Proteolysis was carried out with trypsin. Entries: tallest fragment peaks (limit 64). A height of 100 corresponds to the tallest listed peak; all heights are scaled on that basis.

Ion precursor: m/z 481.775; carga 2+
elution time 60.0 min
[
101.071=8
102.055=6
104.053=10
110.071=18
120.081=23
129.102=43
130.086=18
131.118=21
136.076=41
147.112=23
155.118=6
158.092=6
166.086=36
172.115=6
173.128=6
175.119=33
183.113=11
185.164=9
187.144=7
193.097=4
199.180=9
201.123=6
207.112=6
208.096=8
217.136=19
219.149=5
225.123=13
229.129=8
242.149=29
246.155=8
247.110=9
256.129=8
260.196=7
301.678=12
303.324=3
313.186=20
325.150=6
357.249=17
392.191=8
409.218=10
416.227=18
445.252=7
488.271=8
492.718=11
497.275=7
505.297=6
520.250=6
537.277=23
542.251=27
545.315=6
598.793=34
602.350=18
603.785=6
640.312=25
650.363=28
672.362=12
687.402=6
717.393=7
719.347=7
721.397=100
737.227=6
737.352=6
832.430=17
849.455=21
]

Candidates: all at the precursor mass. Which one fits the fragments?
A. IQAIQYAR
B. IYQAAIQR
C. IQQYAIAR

Answer: A

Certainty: 0.99
Annotated peaks:
Q immonium 101.071
Y immonium 136.076
y1-NH3+ 158.092
y1+ 175.119
b2-NH3+ 225.123
y2-NH3+ 229.129
b2+ 242.149
y2+ 246.155
b3+ 313.186
y3-NH3+ 392.191
y3+ 409.218
y4-NH3+ 520.250
y4+ 537.277
y5+ 650.363
b6+ 717.393
y6+ 721.397
y7-NH3+ 832.430
y7+ 849.455